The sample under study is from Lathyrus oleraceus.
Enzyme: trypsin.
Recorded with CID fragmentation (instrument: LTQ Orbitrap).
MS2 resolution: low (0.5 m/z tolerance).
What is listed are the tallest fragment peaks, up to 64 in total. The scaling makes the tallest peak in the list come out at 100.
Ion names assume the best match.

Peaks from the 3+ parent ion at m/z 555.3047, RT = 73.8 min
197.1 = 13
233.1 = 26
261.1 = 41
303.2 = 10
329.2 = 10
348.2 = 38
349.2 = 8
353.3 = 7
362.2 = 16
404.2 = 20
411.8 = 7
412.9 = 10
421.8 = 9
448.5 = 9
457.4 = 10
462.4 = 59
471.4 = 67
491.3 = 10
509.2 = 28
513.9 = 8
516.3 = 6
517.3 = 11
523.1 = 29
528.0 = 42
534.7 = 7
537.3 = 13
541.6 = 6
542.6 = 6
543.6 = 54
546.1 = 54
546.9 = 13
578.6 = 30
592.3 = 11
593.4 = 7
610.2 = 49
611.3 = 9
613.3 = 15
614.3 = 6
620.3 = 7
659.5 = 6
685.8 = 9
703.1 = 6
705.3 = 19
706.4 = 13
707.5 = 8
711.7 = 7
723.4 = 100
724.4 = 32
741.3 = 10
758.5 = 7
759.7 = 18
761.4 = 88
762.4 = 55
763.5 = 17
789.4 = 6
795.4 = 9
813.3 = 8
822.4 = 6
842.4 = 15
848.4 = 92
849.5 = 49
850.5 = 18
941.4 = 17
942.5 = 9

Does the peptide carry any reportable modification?
No, none.

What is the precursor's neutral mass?
The expression (m/z − 1.00728) × 3 evaluates to 1662.892 Da.

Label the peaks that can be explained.
y6 723.4, b9^2 471.4, y8^2 462.4, y5 610.2, b10^2 528.0, y6+i 724.4, b11^2 578.6, y4 509.2, y6-18 705.3, b14^2 or y14-18^2 759.7, b9 941.4, y6^2 or b7-18^2 362.2, b8 842.4, y5-18 592.3, b7 741.3, b3 329.2, b8^2 421.8, y5+i 611.3, b13^2 685.8, b9+i 942.5, y13^2 711.7, y7^2 411.8, y7 822.4, y12-18^2 659.5

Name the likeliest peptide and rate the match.
KISPADETVITNTFK
Est. probability: 99%

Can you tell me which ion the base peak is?
The signal at m/z 723.4 is annotated y6: the last 6 residues (ITNTFK), charge 1+.